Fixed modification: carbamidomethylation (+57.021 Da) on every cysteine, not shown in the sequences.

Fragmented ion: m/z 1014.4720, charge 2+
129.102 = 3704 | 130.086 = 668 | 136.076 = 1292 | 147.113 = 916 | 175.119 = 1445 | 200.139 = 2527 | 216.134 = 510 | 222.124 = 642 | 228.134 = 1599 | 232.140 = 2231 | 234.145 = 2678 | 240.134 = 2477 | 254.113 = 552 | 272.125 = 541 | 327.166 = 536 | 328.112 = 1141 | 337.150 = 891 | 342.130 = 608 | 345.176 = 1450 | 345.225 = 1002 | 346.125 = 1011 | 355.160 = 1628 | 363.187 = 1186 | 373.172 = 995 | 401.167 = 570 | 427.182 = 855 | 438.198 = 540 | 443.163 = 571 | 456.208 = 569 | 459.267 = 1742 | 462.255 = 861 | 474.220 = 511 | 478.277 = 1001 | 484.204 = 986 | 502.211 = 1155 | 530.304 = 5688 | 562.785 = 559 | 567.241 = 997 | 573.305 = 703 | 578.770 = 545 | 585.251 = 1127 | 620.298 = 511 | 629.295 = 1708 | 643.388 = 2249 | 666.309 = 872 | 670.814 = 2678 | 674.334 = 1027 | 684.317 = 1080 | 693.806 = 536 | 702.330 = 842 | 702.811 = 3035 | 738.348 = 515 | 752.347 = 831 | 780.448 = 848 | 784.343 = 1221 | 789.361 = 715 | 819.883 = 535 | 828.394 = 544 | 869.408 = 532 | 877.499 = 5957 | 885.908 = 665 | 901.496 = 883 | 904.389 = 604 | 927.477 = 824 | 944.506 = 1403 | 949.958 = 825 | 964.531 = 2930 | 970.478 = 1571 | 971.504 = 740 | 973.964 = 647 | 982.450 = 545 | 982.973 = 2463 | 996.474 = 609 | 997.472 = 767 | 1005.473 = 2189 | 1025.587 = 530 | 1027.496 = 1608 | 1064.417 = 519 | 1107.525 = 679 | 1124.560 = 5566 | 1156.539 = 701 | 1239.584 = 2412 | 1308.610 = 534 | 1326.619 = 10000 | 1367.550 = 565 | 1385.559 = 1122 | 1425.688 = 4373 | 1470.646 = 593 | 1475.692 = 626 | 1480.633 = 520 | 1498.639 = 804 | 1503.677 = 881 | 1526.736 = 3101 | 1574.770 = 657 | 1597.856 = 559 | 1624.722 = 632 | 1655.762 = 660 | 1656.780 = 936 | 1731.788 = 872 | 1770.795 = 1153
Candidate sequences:
1) EKDETVSDCSPHIANIGR	99%
Modifications: only the fixed ones; Monoisotopic mass: 2026.9378 Da; Order not shown by the fragments: none
Fragment assignments: 175.12 [y1]; 200.14 [NI-CO internal]; 228.13 [NI internal]; 232.14 [y2]; 240.13 [b2-H2O]; 328.11 [DET-H2O internal]; 345.18 [a3]; 345.23 [y3]; 346.13 [DET internal]; 355.16 [b3-H2O]; 373.17 [b3]; 459.27 [y4]; 474.22 [a4]; 484.20 [b4-H2O]; 502.21 [b4]; 530.30 [y5]; 562.79 [y10^2]; 585.25 [b5-H2O]; 620.30 [y11^2]; 643.39 [y6]; 674.33 [a6]; 684.32 [b6-H2O]; 702.33 [b6]; 780.45 [y7]; 789.36 [b7]; 819.88 [y15-NH3^2]; 828.39 [y15^2]; 877.50 [y8]; 885.91 [y16^2]; 904.39 [b8]; 949.96 [y17^2]; 964.53 [y9]; 1005.47 [p-H2O^2]; 1064.42 [b9]; 1107.53 [y10-NH3]; 1124.56 [y10]; 1239.58 [y11]; 1308.61 [y12-H2O]; 1326.62 [y12]; 1367.55 [b12-H2O]; 1385.56 [b12]; 1425.69 [y13]; 1470.65 [a13]; 1480.63 [b13-H2O]; 1498.64 [b13]; 1526.74 [y14]; 1770.80 [y16]

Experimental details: This sample is of Homo sapiens origin. Sample conditions: clinical group: histologically normal; time: adult; material: natural killer cells; extract: basic reversed-phase peptide fractionation; method: basic reversed-phase fractionation, LTQ Orbitrap Elite; fraction: 21. Frag. method: HCD.